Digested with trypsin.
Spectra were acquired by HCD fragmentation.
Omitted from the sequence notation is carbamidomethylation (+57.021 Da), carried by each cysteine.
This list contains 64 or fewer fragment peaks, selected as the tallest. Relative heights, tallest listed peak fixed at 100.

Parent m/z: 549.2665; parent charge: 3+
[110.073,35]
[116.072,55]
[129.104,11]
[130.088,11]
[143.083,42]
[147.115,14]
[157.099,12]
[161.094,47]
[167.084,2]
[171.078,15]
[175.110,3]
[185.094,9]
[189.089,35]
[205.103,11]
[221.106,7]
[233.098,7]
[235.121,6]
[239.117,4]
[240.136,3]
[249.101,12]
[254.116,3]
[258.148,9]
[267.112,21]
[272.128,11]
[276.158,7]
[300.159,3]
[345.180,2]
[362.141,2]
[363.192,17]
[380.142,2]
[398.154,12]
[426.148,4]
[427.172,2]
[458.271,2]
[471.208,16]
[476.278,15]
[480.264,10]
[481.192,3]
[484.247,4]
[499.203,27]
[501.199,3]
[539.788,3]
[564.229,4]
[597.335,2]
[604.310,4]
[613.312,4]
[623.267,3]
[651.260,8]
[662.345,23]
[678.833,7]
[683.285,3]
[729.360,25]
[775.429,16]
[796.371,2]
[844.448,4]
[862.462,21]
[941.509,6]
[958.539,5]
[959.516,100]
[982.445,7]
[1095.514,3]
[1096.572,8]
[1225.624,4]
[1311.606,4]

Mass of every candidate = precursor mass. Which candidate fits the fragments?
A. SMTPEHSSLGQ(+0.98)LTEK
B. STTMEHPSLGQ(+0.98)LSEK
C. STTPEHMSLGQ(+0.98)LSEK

STTMEHPSLGQ(+0.98)LSEK (B).

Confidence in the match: 99%
Annotation:
imm(H): 110.073
y1-H2O+: 129.104
y1-NH3+: 130.088
y1+: 147.115
internal PS-CO: 157.099
a2+: 161.094
internal PS-H2O: 167.084
b2-H2O+: 171.078
internal PS: 185.094
b2+: 189.089
internal TM-CO: 205.103
internal TM: 233.098
internal HP: 235.121
internal EH-CO: 239.117
internal EH-H2O: 249.101
y2-H2O+: 258.148
internal EH: 267.112
b3-H2O+: 272.128
y2+: 276.158
internal LGQ(+0.98): 300.159
y3-H2O+: 345.180
internal TME: 362.141
y3+: 363.192
internal MEH-H2O: 380.142
internal MEH: 398.154
y4-H2O+: 458.271
y4+: 476.278
y9++: 480.264
internal PSLGQ(+0.98): 484.247
internal TMEH: 499.203
y10-H2O++: 539.788
internal PSLGQ(+0.98)L: 597.335
y11-H2O++: 604.310
y11++: 613.312
y6+: 662.345
y12++: 678.833
y13++: 729.360
y7+: 775.429
y8-H2O+: 844.448
y8+: 862.462
y9-H2O+: 941.509
y9+: 959.516
y10+: 1096.572
y11+: 1225.624